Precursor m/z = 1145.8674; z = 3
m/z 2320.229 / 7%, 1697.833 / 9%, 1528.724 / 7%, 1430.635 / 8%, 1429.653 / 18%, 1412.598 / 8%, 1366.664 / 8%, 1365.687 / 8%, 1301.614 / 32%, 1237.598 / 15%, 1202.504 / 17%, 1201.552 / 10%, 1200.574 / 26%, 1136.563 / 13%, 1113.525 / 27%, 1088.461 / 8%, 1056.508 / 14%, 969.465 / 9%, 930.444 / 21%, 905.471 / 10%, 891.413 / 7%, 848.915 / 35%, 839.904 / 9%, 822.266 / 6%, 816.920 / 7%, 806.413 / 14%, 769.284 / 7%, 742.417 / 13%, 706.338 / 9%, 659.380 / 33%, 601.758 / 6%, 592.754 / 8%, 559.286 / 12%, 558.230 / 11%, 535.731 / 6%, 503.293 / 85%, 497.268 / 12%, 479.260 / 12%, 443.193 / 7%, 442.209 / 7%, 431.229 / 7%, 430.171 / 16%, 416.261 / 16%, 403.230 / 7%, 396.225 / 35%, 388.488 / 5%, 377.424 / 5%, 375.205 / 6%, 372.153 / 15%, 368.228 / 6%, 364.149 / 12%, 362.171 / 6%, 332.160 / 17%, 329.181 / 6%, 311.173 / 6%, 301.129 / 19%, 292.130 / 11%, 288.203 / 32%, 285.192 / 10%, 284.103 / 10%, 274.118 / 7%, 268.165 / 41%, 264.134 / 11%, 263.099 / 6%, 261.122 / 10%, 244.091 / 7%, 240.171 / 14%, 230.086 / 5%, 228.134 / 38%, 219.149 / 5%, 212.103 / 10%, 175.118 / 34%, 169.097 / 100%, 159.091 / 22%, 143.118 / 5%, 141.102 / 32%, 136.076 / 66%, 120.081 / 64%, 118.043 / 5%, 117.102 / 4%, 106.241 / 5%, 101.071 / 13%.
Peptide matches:
#1 WNEQGGNSLTDFVQYPAVQTSGSYM(+15.99)GVSQLR	very high
PTMs: oxidation on M25
Mass error: -1.0 ppm
Share of listed intensity explained: 81%
Backbone bonds with an ion: 19 of 30
Observed mass: 3434.580 Da
Order taken from the database: W1-N2, G5-D11, F12-Q14, P16-A17, G26-V27
Assignments: imm(Q) at 101.071; imm(F) at 120.081; imm(Y) at 136.076; internal PA-CO at 141.102; imm(W) at 159.091; internal PA at 169.097; y1 at 175.118; internal VQ at 228.134; internal NE at 244.091; internal YP at 261.122; internal DF at 263.099; internal QY-CO at 264.134; internal PAV at 268.165; b2-NH3 at 284.103; y2 at 288.203; internal QY at 292.130; b2 at 301.129; internal VQT at 329.181; internal YPA at 332.160; internal DFV at 362.171; internal TDF at 364.149; internal NEQ at 372.153; internal PAVQ at 396.225; y3 at 416.261; b3 at 430.171; internal YPAV at 431.229; internal PAVQT at 497.268; y4 at 503.293; b4 at 558.230; y6 at 659.380; y13-H2O 2+ at 706.338; y7-CH4SO at 742.417; b7-NH3 at 769.284; y7 at 806.413; y16-CH4SO 2+ at 816.920; y16-H2O 2+ at 839.904; y16 2+ at 848.915; y17 2+ at 930.444; y8 at 969.465; y9 at 1056.508; y10 at 1113.525; y11-CH4SO at 1136.563; y11 at 1200.574; b11 at 1202.504; y12 at 1301.614; y13 at 1429.653; b13-H2O at 1430.635; y14 at 1528.724

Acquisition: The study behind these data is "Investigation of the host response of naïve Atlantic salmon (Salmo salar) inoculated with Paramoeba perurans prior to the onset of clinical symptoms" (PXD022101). Taxonomy: Salmo salar. The proteins had been digested by trypsin. MS2 spectra: HCD, acquired on Q Exactive.